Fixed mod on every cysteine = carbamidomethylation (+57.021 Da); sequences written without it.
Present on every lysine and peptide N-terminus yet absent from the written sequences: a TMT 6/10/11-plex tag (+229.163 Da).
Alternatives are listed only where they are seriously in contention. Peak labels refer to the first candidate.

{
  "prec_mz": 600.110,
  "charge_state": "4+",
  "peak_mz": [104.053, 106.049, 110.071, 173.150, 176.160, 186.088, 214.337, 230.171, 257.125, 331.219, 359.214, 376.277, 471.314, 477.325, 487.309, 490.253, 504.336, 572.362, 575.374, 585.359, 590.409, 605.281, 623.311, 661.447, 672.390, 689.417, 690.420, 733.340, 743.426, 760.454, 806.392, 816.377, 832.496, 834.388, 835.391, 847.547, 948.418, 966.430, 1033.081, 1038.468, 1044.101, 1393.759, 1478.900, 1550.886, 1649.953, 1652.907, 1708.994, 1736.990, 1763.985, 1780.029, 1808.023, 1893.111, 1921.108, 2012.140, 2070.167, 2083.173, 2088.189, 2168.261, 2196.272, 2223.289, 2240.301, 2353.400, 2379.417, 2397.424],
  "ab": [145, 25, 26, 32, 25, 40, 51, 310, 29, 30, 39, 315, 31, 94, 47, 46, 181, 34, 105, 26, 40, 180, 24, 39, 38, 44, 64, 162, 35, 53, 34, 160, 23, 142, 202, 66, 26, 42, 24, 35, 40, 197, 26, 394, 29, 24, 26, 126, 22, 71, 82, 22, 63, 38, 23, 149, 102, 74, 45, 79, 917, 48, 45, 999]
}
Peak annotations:
* 376.277 = y1 +K
* 477.325 = y2 +T
* 590.409 = y3 +L
* 661.447 = y4 +A
* 847.547 = y6 +VS
* 331.219 = b1 +T
* 1550.886 = b7
* 1649.953 = b8 +V
* 1736.990 = b9 +S
* 1808.023 = b10 +A
* 1921.108 = b11 +L
* 1708.994 = a9
* 1780.029 = a10
* 1893.111 = a11
* 2397.424 = parent
* 230.171 = cleaved tag
Likeliest peptide: TCKETKDVSALTK
Confidence in the match: 0.99
Competing matches: none in contention
Mods: only the fixed ones
Explained intensity: 40%
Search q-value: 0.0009
Organism: Homo sapiens
Order not fixed by the main ion series: C2-D7

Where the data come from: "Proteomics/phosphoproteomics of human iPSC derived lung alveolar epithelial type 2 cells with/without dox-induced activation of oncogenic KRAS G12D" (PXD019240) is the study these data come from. Source species: Homo sapiens. The sample: strain: iPSC line with NKX2-1 GFP and SFTPC tdTomato reporters; material: iPSC-derived alveolar epithelial type 2 cells; genotype: doxycycline-inducible KRAS G12D in AAVS1; extract: whole proteome; tmt mix: doxycycline vs vehicle. The digestion used trypsin. What were the spectra measured on? Q Exactive HF-X. Fragment m/z values are singly charged equivalents where a charge could be assigned, and as recorded otherwise.